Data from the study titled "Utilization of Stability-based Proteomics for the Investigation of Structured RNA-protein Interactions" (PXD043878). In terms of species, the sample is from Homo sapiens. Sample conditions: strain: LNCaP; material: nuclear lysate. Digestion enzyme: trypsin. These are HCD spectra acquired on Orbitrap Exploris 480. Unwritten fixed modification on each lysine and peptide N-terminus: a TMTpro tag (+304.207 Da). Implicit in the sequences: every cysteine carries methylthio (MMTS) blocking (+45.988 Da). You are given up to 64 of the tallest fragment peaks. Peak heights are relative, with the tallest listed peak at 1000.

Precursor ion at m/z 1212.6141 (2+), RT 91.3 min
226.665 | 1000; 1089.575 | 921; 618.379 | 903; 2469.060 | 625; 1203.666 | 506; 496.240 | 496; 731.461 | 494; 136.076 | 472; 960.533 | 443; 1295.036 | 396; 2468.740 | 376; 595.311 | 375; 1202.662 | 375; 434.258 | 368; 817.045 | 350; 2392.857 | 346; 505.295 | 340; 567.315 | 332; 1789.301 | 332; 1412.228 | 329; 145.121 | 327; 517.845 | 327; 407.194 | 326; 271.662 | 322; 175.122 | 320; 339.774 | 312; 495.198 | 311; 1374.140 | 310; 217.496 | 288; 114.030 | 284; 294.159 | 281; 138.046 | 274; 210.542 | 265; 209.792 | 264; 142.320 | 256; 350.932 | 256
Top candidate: EAILNDEIYCPPETAVLLA [high, 90%]
Modifications: only the fixed ones | Formula: C102[13C]7H175N21[15N]2O34S2 | Monoisotopic mass: 2423.2289 Da | Matched intensity: 39% | Backbone bonds with an ion: 7 of 18 | Source protein: Radixin (RDX, P35241) | Precursor neutral mass: 2423.214 Da | Peptide ends: one end was not made by the enzyme
Annotated peaks: 434.258 [b1], 505.295 [b2], 618.379 [b3], 731.461 [b4], 960.533 [b6], 1089.575 [b7], 1202.662 [b8], 496.240 [int PPETA], 595.311 [int PPETAV], 136.076 [imm. Y], 1203.666 [b8 isotope]